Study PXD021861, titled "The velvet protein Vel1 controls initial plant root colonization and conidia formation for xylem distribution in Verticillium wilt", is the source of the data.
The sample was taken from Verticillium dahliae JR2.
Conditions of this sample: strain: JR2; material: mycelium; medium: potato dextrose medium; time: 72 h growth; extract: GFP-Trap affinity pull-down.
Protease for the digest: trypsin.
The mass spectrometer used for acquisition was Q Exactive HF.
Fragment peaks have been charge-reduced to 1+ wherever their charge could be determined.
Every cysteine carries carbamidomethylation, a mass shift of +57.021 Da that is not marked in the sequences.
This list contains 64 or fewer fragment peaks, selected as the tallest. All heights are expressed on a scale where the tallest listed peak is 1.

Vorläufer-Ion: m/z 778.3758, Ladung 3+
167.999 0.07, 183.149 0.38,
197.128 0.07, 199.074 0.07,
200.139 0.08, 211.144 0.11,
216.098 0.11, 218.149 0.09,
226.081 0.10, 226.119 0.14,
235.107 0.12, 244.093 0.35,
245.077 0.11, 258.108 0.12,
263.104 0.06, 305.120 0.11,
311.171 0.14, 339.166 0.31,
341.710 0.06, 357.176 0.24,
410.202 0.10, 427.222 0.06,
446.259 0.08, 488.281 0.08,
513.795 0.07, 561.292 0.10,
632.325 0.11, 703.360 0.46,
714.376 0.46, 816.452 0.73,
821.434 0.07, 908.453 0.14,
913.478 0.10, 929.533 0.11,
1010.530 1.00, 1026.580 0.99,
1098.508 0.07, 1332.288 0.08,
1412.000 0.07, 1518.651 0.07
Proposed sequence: ENLAQEDEYNTPILAADEVAK
Probability correct: 99%
Other candidates: none
Mods: none; Elemental formula: C100H157N25O39; Calculated mass: 2332.1071 Da; Intensity explained: 61%; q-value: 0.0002; Neutral mass: 2332.106 Da; Stretches of unproven order: E1-N2, A4-T11, E18-V19, A20-K21
Ions assigned:
1026.580	y10
816.452	y8
703.360	y7
183.149	PI-CO internal
244.093	b2
339.166	b3-H2O
357.176	b3
258.108	QE internal
929.533	y9
216.098	a2
632.325	y6
245.077	ED internal
211.144	PI internal
410.202	b4-H2O
561.292	y5
226.081	b2-H2O
218.149	y2
200.139	y2-H2O
446.259	y4
513.795	y10++